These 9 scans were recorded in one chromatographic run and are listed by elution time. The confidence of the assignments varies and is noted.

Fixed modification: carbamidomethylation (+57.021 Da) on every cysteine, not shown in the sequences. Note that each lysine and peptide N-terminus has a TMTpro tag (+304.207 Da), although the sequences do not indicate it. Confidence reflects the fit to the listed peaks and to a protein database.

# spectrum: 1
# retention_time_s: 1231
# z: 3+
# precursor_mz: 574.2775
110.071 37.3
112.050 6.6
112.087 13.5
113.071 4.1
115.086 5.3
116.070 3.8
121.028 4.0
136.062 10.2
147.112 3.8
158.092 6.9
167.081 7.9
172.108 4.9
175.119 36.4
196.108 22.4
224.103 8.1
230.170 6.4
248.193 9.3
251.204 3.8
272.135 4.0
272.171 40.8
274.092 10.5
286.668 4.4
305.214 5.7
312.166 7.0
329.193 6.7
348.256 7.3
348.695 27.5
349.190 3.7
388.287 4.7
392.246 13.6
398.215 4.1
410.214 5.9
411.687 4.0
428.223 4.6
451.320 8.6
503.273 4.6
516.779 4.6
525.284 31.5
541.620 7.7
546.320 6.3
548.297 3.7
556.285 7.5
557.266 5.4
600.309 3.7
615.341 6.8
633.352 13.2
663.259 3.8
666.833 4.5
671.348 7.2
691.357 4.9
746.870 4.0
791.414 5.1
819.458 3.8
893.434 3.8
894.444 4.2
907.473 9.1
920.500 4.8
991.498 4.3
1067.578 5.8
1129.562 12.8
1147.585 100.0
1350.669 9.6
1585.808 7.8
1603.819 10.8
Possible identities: {"SPGSVSTHHSS[Phospho]PR via the M+1 peak": 0.85, "SPGSVSTHHS[Phospho]SPR via the M+1 peak": 0.10}
PTMs: phosphorylation on S11
Protein match: Membrane-associated guanylate kinase, WW and PDZ domain-containing protein 2 (Magi2, O88382)
Position in protein: 875-887
Fragment ions (top candidate):
  110.07 immonium H
  112.09 immonium R-NH3
  158.09 y1-NH3
  175.12 y1
  272.17 y2
  305.21 whole tag
  392.25 b1
  428.22 y4-H3PO4
  546.32 b3
  615.34 b4-H2O
  633.35 b4
  663.26 y5
  819.46 b6
  920.50 b7
  1350.67 b11-H3PO4

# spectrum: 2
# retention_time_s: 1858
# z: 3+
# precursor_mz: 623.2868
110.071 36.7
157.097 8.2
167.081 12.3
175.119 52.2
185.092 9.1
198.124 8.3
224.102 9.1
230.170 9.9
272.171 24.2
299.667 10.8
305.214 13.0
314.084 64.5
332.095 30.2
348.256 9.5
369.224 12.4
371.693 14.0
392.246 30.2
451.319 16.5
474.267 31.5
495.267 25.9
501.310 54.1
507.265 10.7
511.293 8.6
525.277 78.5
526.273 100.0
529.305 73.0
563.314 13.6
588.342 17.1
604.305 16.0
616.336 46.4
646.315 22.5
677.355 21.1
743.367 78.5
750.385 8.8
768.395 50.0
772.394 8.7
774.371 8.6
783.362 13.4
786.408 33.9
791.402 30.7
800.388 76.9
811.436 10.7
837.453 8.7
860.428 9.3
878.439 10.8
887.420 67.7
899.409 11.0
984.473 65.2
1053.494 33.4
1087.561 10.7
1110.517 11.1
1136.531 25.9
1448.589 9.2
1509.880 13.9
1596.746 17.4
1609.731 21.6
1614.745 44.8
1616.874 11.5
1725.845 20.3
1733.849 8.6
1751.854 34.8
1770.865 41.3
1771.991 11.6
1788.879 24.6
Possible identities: {"SHSTS[Phospho]PSGPGDEVAR": 0.95}
PTMs: phosphorylation on S5
Precursor mass error: -2.6 ppm
Protein match: Arfaptin-2 (Arfip2, Q6AY65)
Position in protein: 72-86
Fragment ions:
  110.07 immonium H
  157.10 int(PS-CO)
  167.08 int(PS-H2O)
  175.12 y1
  185.09 int(PS)
  299.67 b3-H2O²⁺
  305.21 whole tag
  392.25 b1
  474.27 y4
  501.31 a2
  511.29 b2-H2O
  529.31 b2
  588.34 a3
  616.34 b3
  646.32 y6
  743.37 y7
  783.36 y8-NH3
  786.41 b5-H3PO4
  800.39 y8
  887.42 y9
  984.47 y10
  1053.49 y11-H3PO4

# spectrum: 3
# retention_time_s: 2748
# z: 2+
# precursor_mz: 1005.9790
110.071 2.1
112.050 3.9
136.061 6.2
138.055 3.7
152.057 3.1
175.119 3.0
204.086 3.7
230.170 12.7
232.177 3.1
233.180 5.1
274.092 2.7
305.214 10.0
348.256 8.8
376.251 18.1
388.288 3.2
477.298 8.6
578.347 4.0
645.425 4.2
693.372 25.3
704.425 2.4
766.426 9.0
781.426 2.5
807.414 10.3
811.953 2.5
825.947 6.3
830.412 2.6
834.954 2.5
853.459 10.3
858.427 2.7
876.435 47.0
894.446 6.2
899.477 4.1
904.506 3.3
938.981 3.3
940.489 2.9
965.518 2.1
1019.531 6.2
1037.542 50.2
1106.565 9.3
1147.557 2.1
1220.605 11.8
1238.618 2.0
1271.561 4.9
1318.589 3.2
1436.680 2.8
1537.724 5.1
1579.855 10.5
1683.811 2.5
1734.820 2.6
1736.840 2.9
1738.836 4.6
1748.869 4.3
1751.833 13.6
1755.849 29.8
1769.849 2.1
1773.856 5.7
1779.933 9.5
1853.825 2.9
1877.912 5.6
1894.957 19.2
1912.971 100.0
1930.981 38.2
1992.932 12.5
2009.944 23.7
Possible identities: {"ATTDNS[Phospho]PSSKAED": 0.98}
PTMs: phosphorylation on S6
Precursor mass error: -0.3 ppm
Protein match: Neuromodulin (Gap43, P07936)
Position in protein: 137-149
Fragment ions:
  305.21 whole tag
  348.26 a1
  376.25 b1
  477.30 b2
  578.35 b3
  693.37 b4
  704.43 int(PSSK)
  766.43 y4
  807.41 b5
  825.95 b11-H3PO4²⁺
  830.41 b10-H2O²⁺
  853.46 y5
  876.44 b6-H3PO4
  904.51 int(PSSKAE)
  940.49 y6
  1019.53 y7-H2O
  1037.54 y7
  1106.57 y8-H3PO4
  1147.56 b9-H3PO4
  1220.61 y9-H3PO4
  1318.59 y9
  1436.68 y11-H3PO4
  1537.72 y12-H3PO4
  1579.86 b10-H3PO4
  1748.87 b11
  1779.93 b12-H3PO4
  1877.91 b12

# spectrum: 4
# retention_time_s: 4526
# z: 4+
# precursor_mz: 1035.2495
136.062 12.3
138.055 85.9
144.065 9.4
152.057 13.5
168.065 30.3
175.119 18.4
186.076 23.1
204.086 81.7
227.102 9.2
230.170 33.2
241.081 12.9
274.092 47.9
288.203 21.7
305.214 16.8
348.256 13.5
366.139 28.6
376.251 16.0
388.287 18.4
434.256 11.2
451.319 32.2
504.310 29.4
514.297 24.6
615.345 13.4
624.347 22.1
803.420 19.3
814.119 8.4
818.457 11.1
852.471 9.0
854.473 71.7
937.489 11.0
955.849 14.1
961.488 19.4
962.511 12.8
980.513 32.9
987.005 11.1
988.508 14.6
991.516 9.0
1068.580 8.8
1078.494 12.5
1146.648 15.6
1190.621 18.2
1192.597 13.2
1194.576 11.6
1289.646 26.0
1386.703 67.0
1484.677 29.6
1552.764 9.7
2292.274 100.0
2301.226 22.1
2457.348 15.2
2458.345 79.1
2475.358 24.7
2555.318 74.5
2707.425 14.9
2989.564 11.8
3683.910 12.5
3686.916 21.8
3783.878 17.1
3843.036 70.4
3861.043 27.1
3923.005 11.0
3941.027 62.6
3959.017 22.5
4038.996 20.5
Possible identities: {"AQPSDSAPEKGNKS[Phospho]PS[Phospho]PPPDGS[Phospho]PAATPEIR": 0.75}
Fragment ions:
  175.12 y1
  288.20 y2
  305.21 whole tag
  348.26 a1
  376.25 b1
  504.31 b2
  514.30 y4
  615.35 y5
  803.42 b5
  854.47 y8
  961.49 b7
  980.51 y10-H3PO4
  1078.49 y10
  1146.65 b14-H3PO4²⁺
  1192.60 y12-H3PO4
  1289.65 y13-H3PO4
  1386.70 y14-H3PO4
  1484.68 y14
  2292.27 b14-H3PO4

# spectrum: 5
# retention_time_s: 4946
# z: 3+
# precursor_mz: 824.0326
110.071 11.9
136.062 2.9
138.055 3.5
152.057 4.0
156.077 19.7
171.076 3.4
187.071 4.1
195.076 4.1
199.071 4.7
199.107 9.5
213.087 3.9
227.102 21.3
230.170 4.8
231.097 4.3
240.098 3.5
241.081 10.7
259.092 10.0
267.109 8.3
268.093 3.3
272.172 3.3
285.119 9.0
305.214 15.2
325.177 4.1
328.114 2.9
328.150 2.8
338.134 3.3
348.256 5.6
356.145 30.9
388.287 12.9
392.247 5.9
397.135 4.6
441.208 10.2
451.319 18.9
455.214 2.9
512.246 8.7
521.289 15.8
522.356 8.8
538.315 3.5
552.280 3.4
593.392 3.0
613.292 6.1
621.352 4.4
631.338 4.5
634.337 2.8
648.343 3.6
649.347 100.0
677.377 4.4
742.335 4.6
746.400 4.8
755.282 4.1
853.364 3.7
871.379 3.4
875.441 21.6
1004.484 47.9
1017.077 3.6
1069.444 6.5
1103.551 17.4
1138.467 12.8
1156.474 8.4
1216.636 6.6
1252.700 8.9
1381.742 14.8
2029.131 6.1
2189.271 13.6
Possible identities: {"SEQPEEVLSS[Phospho]EEETAGVEH": 0.75, "SEQPEEVLS[Phospho]SEEETAGVEH": 0.25}
Protein match: Receptor-type tyrosine-protein phosphatase N2 (Ptprn2, Q63475)
Position in protein: 416-434
Fragment ions (top candidate):
  110.07 immonium H
  156.08 y1
  199.11 int(PE-CO)
  213.09 int(ET-H2O)
  227.10 int(PE)
  231.10 int(ET)
  241.08 int(EE-H2O)
  259.09 int(EE)
  267.11 y2-H2O
  285.12 y2
  305.21 whole tag
  338.13 int(PEE-H2O)
  356.15 int(PEE)
  392.25 b1
  441.21 y4
  455.21 int(PEEV)
  512.25 y5
  521.29 b2
  613.29 y6
  621.35 a3
  631.34 b3-H2O
  649.35 b3
  742.34 y7
  746.40 b4
  853.36 y8-H2O
  871.38 y8
  875.44 b5
  1004.48 b6
  1069.44 y10-H3PO4
  1103.55 b7
  1156.47 y11-H3PO4
  1216.64 b8

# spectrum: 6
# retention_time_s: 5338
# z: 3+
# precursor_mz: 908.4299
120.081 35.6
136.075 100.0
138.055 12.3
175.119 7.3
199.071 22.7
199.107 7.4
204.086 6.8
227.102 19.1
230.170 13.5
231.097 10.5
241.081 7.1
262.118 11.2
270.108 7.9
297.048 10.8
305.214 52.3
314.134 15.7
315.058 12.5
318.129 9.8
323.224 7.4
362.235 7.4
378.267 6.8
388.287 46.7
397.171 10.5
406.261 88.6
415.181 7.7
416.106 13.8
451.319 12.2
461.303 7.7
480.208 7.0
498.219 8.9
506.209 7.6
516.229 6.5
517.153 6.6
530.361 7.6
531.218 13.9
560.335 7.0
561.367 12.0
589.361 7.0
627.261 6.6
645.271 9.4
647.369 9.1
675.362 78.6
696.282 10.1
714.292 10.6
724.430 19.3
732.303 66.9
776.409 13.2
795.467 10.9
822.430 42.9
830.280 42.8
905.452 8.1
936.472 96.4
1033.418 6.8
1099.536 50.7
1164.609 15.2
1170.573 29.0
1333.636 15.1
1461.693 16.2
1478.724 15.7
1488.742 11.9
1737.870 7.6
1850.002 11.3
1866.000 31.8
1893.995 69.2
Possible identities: {"TPGDFNYAYQKPESTTES[Phospho]": 0.90, "TPGDFNYAYQKPESTT[Phospho]ES": 0.05}
PTMs: phosphorylation on S18
Precursor mass error: +0.7 ppm
Protein match: Microtubule-associated protein 1B (Map1b, P15205)
Position in protein: 1857-1874
Fragment ions (top candidate):
  120.08 immonium F
  136.08 immonium Y
  199.11 int(PE-CO)
  227.10 int(PE)
  231.10 int(TE)
  262.12 int(FN)
  270.11 int(PGD)
  297.05 y2-H2O
  305.21 whole tag
  314.13 int(PES)
  315.06 y2
  318.13 y3-H3PO4
  378.27 a1
  406.26 b1
  415.18 int(PEST)
  416.11 y3
  506.21 y5-H3PO4
  516.23 int(PESTT)
  517.15 y4
  530.36 int(KP)
  531.22 int(PGDFN)
  560.34 b3
  561.37 int(QK)
  645.27 int(PESTTE)
  647.37 a4
  675.36 b4
  724.43 int(YQK)
  732.30 y7-H3PO4
  795.47 int(AYQK)
  822.43 b5
  830.28 y7
  936.47 b6
  1099.54 b7
  1164.61 y8-H3PO4
  1170.57 b8
  1333.64 b9
  1461.69 b10
  1866.00 a11
  1894.00 b11

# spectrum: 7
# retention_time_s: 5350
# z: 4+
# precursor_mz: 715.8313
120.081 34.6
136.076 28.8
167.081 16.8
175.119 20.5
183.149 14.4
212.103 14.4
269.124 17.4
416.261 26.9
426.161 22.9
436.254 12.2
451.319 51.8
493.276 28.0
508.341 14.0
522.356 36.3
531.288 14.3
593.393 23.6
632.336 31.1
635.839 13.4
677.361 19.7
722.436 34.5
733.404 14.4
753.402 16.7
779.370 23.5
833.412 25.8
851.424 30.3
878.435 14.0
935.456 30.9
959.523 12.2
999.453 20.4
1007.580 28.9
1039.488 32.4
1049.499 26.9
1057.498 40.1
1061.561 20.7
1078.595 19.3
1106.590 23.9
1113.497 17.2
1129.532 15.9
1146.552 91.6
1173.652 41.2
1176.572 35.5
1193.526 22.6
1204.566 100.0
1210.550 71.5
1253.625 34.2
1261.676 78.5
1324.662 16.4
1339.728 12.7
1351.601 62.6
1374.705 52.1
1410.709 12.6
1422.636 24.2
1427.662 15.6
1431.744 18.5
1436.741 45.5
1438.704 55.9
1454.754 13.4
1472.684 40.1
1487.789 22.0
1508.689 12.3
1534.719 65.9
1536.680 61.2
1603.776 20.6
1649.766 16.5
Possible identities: {"MGPSSSPIPS[Phospho]PS[Phospho]PS[Phospho]PTDSKR": 0.70}
Fragment ions:
  175.12 y1
  436.25 b1
  493.28 b2
  677.36 b4
  833.41 b6-H2O
  851.42 b6
  1007.58 y6
  1061.56 b8
  1173.65 y8-H3PO4
  1253.63 y8-H2O

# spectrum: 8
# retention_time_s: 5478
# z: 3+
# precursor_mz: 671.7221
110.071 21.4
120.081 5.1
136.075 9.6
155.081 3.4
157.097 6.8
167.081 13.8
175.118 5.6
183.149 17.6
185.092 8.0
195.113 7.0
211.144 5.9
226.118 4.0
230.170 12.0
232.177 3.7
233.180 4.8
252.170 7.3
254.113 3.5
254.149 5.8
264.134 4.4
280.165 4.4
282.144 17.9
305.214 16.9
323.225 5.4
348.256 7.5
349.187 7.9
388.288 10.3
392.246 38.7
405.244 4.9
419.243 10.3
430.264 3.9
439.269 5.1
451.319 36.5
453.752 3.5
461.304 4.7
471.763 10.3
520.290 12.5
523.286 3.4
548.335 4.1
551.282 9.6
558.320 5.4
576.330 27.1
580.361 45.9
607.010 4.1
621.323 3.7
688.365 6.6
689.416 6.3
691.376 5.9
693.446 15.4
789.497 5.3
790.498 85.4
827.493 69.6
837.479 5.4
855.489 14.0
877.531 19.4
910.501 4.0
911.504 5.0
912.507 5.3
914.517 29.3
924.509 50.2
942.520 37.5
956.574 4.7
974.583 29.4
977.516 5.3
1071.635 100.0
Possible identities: {"SPSLS[Dehydrated]PSPPSPIEK": 0.80, "SPSLSPS[Dehydrated]PPSPIEK": 0.10}
Protein match: Microtubule-associated protein 1B (Map1b, P15205)
Position in protein: 1248-1261
Fragment ions (top candidate):
  157.10 int(PS-CO)
  167.08 int(S[Dehydrated]P)
  183.15 int(PI-CO)
  185.09 int(PS)
  195.11 int(PP)
  211.14 int(PI)
  254.11 int(S[Dehydrated]PS)
  264.13 int(PSP-H2O)
  280.17 int(LS[Dehydrated]P)
  282.14 int(PSP)
  305.21 whole tag
  392.25 b1
  430.26 y5-H2O²⁺
  439.27 y5²⁺
  451.32 y1
  461.30 a2
  548.34 a3
  551.28 int(PSLS[Dehydrated]PS)
  558.32 b3-H2O
  576.33 b3
  580.36 y2
  621.32 int(PPSPIE)
  689.42 b4
  693.45 y3
  790.50 y4
  827.49 a6
  837.48 b6-H2O
  855.49 b6
  877.53 y5
  924.51 b7-H2O
  942.52 b7
  956.57 y6-H2O
  974.58 y6
  1071.64 y7

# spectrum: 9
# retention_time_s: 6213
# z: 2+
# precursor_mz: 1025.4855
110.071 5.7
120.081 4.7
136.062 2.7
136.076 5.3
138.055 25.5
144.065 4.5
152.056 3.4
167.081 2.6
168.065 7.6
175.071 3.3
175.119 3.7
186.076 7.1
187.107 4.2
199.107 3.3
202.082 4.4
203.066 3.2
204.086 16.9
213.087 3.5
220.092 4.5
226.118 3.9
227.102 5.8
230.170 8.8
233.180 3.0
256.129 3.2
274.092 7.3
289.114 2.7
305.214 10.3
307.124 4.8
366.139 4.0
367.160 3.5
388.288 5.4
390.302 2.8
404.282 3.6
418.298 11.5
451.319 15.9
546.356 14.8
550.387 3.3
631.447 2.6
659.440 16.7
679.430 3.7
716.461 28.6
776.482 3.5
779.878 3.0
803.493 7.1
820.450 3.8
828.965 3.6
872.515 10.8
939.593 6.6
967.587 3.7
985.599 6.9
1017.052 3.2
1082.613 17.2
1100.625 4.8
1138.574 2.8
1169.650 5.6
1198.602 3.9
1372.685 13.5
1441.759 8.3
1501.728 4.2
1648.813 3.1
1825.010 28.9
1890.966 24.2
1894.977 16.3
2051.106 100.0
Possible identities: {"LQLGSS[Phospho]LDSSNASVSSN": 0.95}
PTMs: phosphorylation on S6
Precursor mass error: -1.1 ppm
Protein match: calcium/calmodulin-dependent protein kinase (Camk1d, A6JLY7)
Position in protein: 322-338
Fragment ions:
  202.08 y2-H2O
  203.07 y2-NH3
  220.09 y2
  289.11 y3-H2O
  305.21 whole tag
  307.12 y3
  390.30 a1
  418.30 b1
  546.36 b2
  631.45 a3
  659.44 b3
  716.46 b4
  803.49 b5
  872.52 b6-H3PO4
  985.60 b7-H3PO4
  1100.63 b8-H3PO4
  1198.60 b8

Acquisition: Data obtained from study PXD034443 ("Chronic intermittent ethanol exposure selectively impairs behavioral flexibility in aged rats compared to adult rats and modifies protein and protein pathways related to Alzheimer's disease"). The sample analysed here came from Rattus norvegicus. The sample: material: hippocampus; time: aged (70 weeks old at start); extract: phosphopeptide enrichment; tmt mix: ethanol gavage and water gavage rats; fraction: 11. The digesting enzyme was trypsin. Acquired on Q Exactive HF.